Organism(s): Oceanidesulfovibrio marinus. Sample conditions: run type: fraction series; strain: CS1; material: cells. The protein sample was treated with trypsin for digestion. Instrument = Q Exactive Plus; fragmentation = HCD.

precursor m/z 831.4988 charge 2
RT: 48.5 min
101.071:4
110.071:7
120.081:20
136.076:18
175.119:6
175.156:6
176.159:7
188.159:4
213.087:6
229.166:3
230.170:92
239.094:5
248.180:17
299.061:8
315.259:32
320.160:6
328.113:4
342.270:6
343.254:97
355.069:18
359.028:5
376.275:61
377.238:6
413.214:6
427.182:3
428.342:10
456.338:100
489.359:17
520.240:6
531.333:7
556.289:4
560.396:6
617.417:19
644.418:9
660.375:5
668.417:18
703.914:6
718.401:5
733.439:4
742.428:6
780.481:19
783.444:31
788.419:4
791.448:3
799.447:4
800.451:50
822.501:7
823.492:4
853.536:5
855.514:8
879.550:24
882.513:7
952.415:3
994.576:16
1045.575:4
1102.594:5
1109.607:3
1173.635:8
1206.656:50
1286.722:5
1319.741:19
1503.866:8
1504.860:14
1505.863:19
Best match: [+229.1629]-ILPDDVYGAIK[+229.1629]
Conf.: 0.99
Cleavages seen: 10 of 10
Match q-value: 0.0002
Organism: Oceanidesulfovibrio marinus
Precursor neutral mass: 1660.983 Da
Order not shown by the fragments: none
Interpreted peaks:
- immonium Y, 136.076
- internal PD, 213.087
- tag ion, 230.170
- a1, 315.259
- internal VYG, 320.160
- internal PDD, 328.113
- b1, 343.254
- y1, 376.275
- internal PDDV, 427.182
- a2, 428.342
- b2, 456.338
- y2, 489.359
- y3, 560.396
- y4, 617.417
- y10++, 660.375
- b4, 668.417
- y5, 780.481
- b5, 783.444
- y6, 879.550
- b6, 882.513
- y7, 994.576
- b7, 1045.575
- b8, 1102.594
- y8, 1109.607
- b9, 1173.635
- y9, 1206.656
- b10, 1286.722
- y10, 1319.741